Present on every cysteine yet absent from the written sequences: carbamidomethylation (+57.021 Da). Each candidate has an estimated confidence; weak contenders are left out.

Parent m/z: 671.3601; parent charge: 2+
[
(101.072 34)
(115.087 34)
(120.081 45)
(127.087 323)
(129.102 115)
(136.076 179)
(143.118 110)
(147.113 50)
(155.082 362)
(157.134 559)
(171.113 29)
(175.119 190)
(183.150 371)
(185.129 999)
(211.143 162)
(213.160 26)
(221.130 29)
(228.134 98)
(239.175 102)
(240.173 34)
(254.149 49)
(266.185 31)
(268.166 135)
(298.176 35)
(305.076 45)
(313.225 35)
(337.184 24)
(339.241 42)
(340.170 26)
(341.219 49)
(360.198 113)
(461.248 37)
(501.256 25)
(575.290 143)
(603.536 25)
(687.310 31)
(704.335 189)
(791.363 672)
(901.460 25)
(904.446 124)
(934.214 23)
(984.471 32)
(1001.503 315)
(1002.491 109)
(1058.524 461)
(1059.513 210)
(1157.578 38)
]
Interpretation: LAVGPLSENTGQR - 0.99
PTMs: none; Molecular formula: C56H96N18O20; Theoretical neutral mass: 1340.7048 Da; Precursor mass error: +0.6 ppm; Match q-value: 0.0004; From protein: Pyruvate carboxylase (SMACR_05967, A0A8S8ZUM7); Protein's organism: Sordaria macrospora; Termini: one end was not made by the enzyme; Residues whose order the peaks leave open: L1-A2, G11-Q12
Peak labels: immonium Q at 101.072, internal GP-CO at 127.087, internal AV-CO at 143.118, internal GP at 155.082, a2 at 157.134, internal AV at 171.113, y1 at 175.119, internal PL-CO at 183.150, b2 at 185.129, internal PL at 211.143, internal AVG at 228.134, internal VGP at 254.149, b3-H2O at 266.185, internal GPL at 268.166, internal PLS at 298.176, a4 at 313.225, b4 at 341.219, y3 at 360.198, y4 at 461.248, y9++ at 501.256, y5 at 575.290, y6-NH3 at 687.310, y6 at 704.335, y7 at 791.363, y8 at 904.446, y9-NH3 at 984.471, y9 at 1001.503, y10 at 1058.524

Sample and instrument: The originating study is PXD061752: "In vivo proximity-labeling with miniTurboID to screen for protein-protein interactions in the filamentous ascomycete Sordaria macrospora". Organism of origin: Sordaria macrospora. Recorded for this sample: material: mycelium, biotin affinity-enriched proteins; medium: Biomalt maize medium. The digest was prepared with trypsin. The data come from Q Exactive HF. Multiply charged fragments may be listed at their singly charged m/z, since the data were charge-deconvoluted.